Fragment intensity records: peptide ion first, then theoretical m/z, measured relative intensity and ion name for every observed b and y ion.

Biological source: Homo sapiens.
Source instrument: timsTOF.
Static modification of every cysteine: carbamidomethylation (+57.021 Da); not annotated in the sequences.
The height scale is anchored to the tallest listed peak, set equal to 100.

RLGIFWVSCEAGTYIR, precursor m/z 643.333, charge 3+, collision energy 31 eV
405.211	70	y_7^2
440.298	61	b_4
451.266	18	y_3
552.314	30	y_4
560.292	100	b_9^2
587.366	40	b_5
609.336	61	y_5
680.373	76	y_6
773.446	85	b_6
809.415	82	y_7
872.514	34	b_7
959.546	47	b_8
1056.478	42	y_9
1119.577	31	b_9

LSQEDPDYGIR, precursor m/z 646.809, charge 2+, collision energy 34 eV
288.203	9	y_2
345.224	8	y_3
458.225	18	b_4
508.288	46	y_4
573.251	11	b_5
623.315	16	y_5
720.367	100	y_6
785.331	17	b_7
835.394	30	y_7
964.437	29	y_8
1092.496	11	y_9
1179.528	14	y_10

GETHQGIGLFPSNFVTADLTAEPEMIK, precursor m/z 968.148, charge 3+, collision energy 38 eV
288.119	30	b_3
573.789	38	y_10^2
610.258	30	b_6
612.804	52	b_12^2
617.333	36	y_5
669.826	10	b_13^2
723.342	96	b_7
743.360	46	b_14^2
746.375	89	y_6
792.894	30	b_15^2
817.412	18	y_7
839.921	39	y_15^2
843.418	37	b_16^2
878.936	22	b_17^2
893.448	29	b_9
918.460	100	y_8
931.964	52	y_17^2
936.450	29	b_18^2
992.992	11	b_19^2
1005.498	13	y_18^2
1031.544	40	y_9
1040.516	47	b_10
1043.516	38	b_20^2
1079.034	53	b_21^2
1090.551	28	y_20^2
1143.556	43	b_22^2
1146.571	29	y_10
1217.608	19	y_11
1224.601	14	b_12
1318.656	20	y_12

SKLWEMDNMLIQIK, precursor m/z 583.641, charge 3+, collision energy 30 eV
260.197	7	y_2
501.340	39	y_4
515.298	26	b_4
614.424	100	y_5
745.464	65	y_6
775.381	33	b_6
859.507	23	y_7
974.534	50	y_8
1135.491	37	b_9

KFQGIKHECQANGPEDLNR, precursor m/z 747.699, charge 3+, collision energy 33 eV
402.246	78	y_3
628.814	100	b_10^2
664.332	62	b_11^2
721.354	59	b_12^2
743.368	34	y_6
749.865	59	b_13^2
770.334	55	y_13^2
800.390	54	y_7
914.433	9	y_8
919.434	43	y_16^2
920.426	38	b_16^2
968.531	41	b_8
985.470	35	y_9
1128.562	7	b_9

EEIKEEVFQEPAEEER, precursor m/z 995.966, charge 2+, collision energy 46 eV
259.092	100	b_2
304.162	73	y_2
730.337	68	y_6
758.357	54	b_6
859.379	44	y_7
987.438	9	y_8
1004.494	66	b_8
1134.506	64	y_9
1261.595	36	b_10